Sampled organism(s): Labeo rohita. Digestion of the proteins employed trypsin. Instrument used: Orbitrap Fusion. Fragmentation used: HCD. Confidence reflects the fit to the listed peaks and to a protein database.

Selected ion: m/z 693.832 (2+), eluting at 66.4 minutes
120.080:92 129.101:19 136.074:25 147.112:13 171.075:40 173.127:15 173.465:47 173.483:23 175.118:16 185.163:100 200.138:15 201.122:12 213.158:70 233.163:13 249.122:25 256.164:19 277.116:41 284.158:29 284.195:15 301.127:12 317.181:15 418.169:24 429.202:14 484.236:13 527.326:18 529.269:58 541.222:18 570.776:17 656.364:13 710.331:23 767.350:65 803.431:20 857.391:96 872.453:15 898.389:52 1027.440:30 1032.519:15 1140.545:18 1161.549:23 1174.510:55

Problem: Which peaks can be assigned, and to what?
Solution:
y1 147.112
y4 484.236
y6 710.331
y7 767.350
y8 898.389
y9 1027.440
y10 1174.510
b2 213.158
y1-H2O 129.101
a2 185.163
int FE-CO 249.122
int FE 277.116
Imm-F 120.080
Imm-Y 136.074

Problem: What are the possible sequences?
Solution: VLFEMGPEYSSK (99%)

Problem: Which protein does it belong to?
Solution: alanine transaminase (ROHU_014324, A0A498NUV8), residues 285 to 296 (not unique: other genes encoding it, 1).

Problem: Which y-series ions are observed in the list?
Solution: y1, y4, y6, y7, y8, y9 and y10.